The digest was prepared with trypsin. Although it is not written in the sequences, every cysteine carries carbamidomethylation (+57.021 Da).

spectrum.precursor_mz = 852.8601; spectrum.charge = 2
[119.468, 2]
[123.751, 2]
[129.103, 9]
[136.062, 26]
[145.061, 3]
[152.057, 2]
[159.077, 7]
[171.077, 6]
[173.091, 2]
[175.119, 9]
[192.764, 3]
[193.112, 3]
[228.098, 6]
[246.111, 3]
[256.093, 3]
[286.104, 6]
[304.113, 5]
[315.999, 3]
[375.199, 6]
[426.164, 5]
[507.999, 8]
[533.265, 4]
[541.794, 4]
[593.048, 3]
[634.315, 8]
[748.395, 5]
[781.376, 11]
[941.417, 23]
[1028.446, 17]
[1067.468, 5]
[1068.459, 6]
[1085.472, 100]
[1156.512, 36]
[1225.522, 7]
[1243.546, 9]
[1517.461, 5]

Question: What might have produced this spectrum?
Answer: TGSTDSAGSCFTGTAER
Confidence: secure

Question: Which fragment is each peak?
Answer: internal GS (145.06), b2+ (159.08), internal TA (173.09), y1+ (175.12), b3-H2O+ (228.10), b3+ (246.11), internal STD-H2O (286.10), internal STD (304.11), y3+ (375.20), y5+ (533.27), y6+ (634.32), y7+ (781.38), y8+ (941.42), y9+ (1028.45), y10-H2O+ (1067.47), y10-NH3+ (1068.46), y10+ (1085.47), y11+ (1156.51), y12-H2O+ (1225.52), y12+ (1243.55)

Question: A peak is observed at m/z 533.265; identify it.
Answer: mz=533.265; ion=y5+; description=the last 5 residues (GTAER), charge 1+

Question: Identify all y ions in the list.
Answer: y1, y3, y5, y6, y7, y8, y9, y10, y11 and y12.